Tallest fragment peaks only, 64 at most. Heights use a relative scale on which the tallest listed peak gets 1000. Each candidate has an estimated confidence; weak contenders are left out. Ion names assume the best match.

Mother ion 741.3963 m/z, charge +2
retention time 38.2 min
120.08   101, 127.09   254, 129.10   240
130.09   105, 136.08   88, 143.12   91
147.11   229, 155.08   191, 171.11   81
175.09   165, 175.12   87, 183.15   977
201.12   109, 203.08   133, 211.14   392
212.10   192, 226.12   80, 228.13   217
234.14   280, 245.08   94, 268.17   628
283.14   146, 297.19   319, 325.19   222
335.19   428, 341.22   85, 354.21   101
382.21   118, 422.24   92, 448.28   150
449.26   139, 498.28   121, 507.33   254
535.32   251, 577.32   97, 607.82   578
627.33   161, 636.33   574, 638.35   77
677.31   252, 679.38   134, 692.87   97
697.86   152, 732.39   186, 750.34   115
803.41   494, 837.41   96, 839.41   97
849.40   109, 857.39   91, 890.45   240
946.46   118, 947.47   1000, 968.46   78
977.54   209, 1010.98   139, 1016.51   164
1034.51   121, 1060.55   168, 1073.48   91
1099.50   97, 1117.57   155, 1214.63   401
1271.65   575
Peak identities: y1 +K (147.11), y2 +S (234.14), y3 +T (335.19), y4 +I (448.28), y5 +E (577.32), y7 +PE (803.41), y8 +S (890.45), y9 +G (947.47), y10 +L (1060.55), y11 +G (1117.57), y12 +P (1214.63), y12^2 (607.82), y13 +G (1271.65), y13^2 (636.33), y14^2 +L (692.87), b2 +PL (211.14), b3 +G (268.17), b5 +PG (422.24), b6 +L (535.32), b8 +GS (679.38), b11 +PEE (1034.51), y1-18 (129.10), y1-17 (130.09), y13-18^2 (627.33), b11-18 (1016.51), a2 (183.15), a6 (507.33), precursor-18^2 (732.39), int. GP-28 (127.09), int. LG-28 (143.12), int. GP (155.08), int. LG (171.11), int. GPG (212.10), int. GLG (228.13), int. LGPG (325.19)
Candidate sequences:
  PLGPGLGSPEEITSK, probability 99%
Chemical formula: C65H108N16O23
Calculated mass: 1480.7773 Da
Precursor error: +0.5 ppm
Intensity explained: 74%
Bond coverage: 13 of 14
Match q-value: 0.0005
Order not fixed by the main ion series: P9-E10

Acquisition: organism=Psylliodes chrysocephalus. Sample details: material: whole body, adult females (pool of 4). Protease used: trypsin. Fragment spectra were generated by HCD and measured on Q Exactive.